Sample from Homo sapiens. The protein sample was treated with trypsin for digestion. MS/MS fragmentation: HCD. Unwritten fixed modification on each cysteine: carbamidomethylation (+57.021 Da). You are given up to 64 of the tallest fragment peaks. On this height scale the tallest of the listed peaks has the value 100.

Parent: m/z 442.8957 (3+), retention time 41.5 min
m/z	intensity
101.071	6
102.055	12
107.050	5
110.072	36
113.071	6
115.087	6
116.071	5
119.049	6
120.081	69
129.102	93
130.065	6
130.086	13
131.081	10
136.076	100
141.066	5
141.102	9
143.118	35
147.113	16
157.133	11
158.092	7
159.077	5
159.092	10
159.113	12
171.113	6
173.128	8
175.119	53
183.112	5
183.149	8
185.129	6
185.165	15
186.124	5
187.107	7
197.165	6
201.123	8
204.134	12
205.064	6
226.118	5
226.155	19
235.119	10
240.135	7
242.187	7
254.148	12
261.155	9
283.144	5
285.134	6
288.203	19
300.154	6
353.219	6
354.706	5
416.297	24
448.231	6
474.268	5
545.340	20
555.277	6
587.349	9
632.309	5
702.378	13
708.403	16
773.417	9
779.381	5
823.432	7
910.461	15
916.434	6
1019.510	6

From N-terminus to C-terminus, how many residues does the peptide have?
It has 11 residues.

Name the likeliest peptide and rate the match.
M[+15.9949]GIVSDYEKIR
Conf.: 99%
Close rivals: none in contention

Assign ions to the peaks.
175.119: y(1) | 288.203: y(2) | 416.297: y(3) | 545.340: y(4) | 708.403: y(5) | 354.706: y(5)^2 | 823.432: y(6) | 910.461: y(7) | 205.064: b(2) | 158.092: y(1)-NH3 | 141.066: b(2)-CH4SO | 254.148: b(3)-CH4SO | 353.219: b(4)-CH4SO | 555.277: b(6)-CH4SO | 102.055: E immonium | 136.076: Y immonium

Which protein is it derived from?
Ubiquitin-like modifier-activating enzyme 5 (UBA5, Q9GZZ9), residues 62 to 72.